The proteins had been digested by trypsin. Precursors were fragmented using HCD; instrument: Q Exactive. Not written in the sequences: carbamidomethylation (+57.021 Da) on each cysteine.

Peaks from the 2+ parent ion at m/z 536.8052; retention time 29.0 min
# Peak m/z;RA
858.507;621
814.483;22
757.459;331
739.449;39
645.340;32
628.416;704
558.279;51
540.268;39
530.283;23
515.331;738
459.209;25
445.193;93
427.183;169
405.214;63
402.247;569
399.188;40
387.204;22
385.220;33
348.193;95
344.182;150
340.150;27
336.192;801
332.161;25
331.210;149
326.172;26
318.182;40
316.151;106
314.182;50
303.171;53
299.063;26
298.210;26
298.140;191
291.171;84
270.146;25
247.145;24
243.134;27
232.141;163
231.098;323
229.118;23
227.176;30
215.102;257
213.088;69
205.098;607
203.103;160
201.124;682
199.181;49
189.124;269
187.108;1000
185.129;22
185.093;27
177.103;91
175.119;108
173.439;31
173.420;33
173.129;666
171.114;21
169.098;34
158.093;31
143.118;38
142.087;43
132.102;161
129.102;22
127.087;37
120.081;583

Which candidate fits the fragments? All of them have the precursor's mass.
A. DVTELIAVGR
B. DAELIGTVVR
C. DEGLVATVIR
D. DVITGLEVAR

The peptide is DVTELIAVGR (A). Counting the matched b and y ions gives 12 for A, 1 for B, 1 for C and 3 for D.

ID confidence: 0.99
Identified fragments:
- y1, 175.119
- y2, 232.141
- y3, 331.210
- y4, 402.247
- y5, 515.331
- y6, 628.416
- y7, 757.459
- y8, 858.507
- b2, 215.102
- b3, 316.151
- b4, 445.193
- b5, 558.279
- y1-NH3, 158.093
- y3-NH3, 314.182
- y4-NH3, 385.220
- y7-H2O, 739.449
- b3-H2O, 298.140
- b4-H2O, 427.183
- b5-H2O, 540.268
- a2, 187.108
- a5, 530.283
- int. AV-CO, 143.118
- int. AV, 171.114
- int. VT-CO, 173.129
- int. IA, 185.129
- int. LI-CO, 199.181
- int. VT, 201.124
- int. TE-CO, 203.103
- int. TE-H2O, 213.088
- int. LI, 227.176
- int. TE, 231.098
- int. EL, 243.134
- int. TEL-H2O, 326.172
- int. TEL, 344.182